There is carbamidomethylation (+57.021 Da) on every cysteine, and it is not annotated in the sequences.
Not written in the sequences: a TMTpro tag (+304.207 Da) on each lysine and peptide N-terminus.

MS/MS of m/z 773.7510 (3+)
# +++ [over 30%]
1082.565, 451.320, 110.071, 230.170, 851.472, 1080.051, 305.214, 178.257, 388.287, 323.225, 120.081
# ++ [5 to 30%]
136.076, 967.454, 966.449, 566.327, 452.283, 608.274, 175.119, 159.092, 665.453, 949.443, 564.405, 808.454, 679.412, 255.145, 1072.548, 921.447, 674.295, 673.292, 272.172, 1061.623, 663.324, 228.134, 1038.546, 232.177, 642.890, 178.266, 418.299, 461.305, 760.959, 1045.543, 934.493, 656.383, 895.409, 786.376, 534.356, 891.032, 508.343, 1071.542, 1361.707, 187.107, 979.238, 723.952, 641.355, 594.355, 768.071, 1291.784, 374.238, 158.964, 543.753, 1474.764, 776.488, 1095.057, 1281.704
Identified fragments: 175.119 y1 +R, 272.172 y2 +P, 663.324 y5 +NNY, 1281.704 y7 +WK, 641.355 y7 2+, 934.493 y12 2+, 452.283 b1 +F, 566.327 b2 +N, 679.412 b3 +L, 808.454 b4 +E, 1038.546 b6 +TE, 255.145 y2-NH3, 768.071 p-NH3 3+, 120.081 Imm-F, 136.076 Imm-Y, 159.092 Imm-W, 305.214 whole tag
Possible identities:
1) FNLETEWKNNYPR (confidence 99%)
Formula: C94[13C]14H161N23[15N]4O29 | Theoretical neutral mass: 2318.2305 Da | Error: +0.3 ppm | Intensity explained: 24% | Bond coverage: 8 of 12 | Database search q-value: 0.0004 | Order taken from the database: T5-E6, W7-K8, N9-Y11

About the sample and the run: The sample under study is from Mus musculus. Conditions of this sample: material: heart. Protein digestion was performed with trypsin. MS2 spectra: HCD, acquired on Orbitrap Fusion Lumos.